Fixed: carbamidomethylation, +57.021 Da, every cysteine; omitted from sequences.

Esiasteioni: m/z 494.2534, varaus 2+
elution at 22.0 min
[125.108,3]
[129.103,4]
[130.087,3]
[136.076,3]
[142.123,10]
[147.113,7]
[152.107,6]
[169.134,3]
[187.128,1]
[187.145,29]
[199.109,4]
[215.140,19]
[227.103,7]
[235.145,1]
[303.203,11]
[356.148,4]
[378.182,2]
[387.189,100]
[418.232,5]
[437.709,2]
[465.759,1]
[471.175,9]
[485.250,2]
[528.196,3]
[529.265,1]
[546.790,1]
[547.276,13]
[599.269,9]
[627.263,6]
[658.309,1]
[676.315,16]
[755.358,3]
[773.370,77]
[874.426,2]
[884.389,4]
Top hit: LTPEEDGVK
ID confidence: near certain, 99%
Modifications: none; Chemical formula: C42H70N10O17; Calculated mass: 986.4920 Da; Precursor error: +0.2 ppm; Backbone bonds with an ion: 7 of 8; Protein match: Transmembrane protease serine 11A (TMPRSS11A, Q6ZMR5); Protein's organism: Homo sapiens; Observed mass: 986.492 Da
Ion assignments:
147.113	y1
303.203	y3
418.232	y4
547.276	y5
676.315	y6
773.370	y7
387.189	y7++
874.426	y8
437.709	y8++
215.140	b2
129.103	y1-H2O
130.087	y1-NH3
529.265	y5-H2O
658.309	y6-H2O
755.358	y7-H2O
378.182	y7-H2O++
187.145	a2
485.250	prec-H2O++
199.109	internal TP
227.103	internal PE
356.148	internal PEE
471.175	internal PEED
528.196	internal PEEDG
627.263	internal PEEDGV

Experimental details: Organism(s): Homo sapiens. The peptides come from proteins digested with trypsin. The method of fragmentation was HCD.